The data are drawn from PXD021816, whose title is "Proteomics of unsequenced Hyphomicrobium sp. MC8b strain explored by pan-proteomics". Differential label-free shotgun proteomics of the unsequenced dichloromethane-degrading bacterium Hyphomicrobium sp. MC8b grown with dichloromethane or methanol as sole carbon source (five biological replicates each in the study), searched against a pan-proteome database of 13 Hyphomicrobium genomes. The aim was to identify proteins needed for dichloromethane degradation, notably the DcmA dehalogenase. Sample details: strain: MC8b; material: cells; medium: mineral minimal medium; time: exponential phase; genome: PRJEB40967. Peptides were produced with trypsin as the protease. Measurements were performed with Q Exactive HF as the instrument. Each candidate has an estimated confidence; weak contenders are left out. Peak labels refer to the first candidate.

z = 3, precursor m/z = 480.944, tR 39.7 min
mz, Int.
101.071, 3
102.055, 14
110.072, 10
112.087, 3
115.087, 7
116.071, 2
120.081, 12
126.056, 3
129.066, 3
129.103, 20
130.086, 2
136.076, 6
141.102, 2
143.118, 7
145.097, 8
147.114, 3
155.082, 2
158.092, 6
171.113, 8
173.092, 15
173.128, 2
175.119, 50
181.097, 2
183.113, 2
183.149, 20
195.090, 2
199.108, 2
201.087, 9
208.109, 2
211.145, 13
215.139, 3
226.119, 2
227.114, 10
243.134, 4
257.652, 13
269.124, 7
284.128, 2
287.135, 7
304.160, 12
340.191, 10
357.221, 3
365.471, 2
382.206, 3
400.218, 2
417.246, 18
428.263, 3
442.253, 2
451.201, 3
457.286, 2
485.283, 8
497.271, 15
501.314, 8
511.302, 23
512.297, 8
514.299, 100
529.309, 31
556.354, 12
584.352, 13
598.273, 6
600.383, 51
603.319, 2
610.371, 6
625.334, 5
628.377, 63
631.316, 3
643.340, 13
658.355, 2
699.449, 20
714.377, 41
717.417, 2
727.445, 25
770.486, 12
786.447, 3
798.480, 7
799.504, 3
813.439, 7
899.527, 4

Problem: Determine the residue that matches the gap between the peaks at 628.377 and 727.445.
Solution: The spacing comes out at 99.068. That corresponds to valine (V), residue mass 99.068.

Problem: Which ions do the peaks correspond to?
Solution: 175.119: y1 | 304.160: y2 | 417.246: y3 | 514.299: y4 | 257.652: y4++ | 643.340: y5 | 714.377: y6 | 813.439: y7 | 357.221: b3 | 428.263: b4 | 529.309: b5 | 628.377: b6 | 727.445: b7 | 798.480: b8 | 158.092: y1-NH3 | 287.135: y2-NH3 | 400.218: y3-NH3 | 497.271: y4-NH3 | 625.334: y5-H2O | 227.114: b2-NH3 | 511.302: b5-H2O | 610.371: b6-H2O | 501.314: a5 | 600.383: a6 | 699.449: a7 | 770.486: a8 | 143.118: int VA-CO | 145.097: int AT-CO | 155.082: int AT-H2O | 171.113: int VA | 173.092: int AT | 183.149: int PL-CO | 201.087: int AE | 211.145: int PL | 215.139: int LE-CO | 243.134: int LE | 102.055: immonium E | 112.087: immonium R-NH3

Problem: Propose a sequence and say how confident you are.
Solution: SRIATVVAEPLER
Est. probability: 0.99

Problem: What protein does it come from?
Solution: DNA-directed RNA polymerase subunit alpha (rpoA, A0A1I7NCP4, Hyphomicrobium facile), residues 26 to 38; it is shared, with other genes numbering 1.

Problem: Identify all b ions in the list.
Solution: b3, b4, b5, b6, b7 and b8.

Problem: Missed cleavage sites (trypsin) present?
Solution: Total missed: 1 (after R2).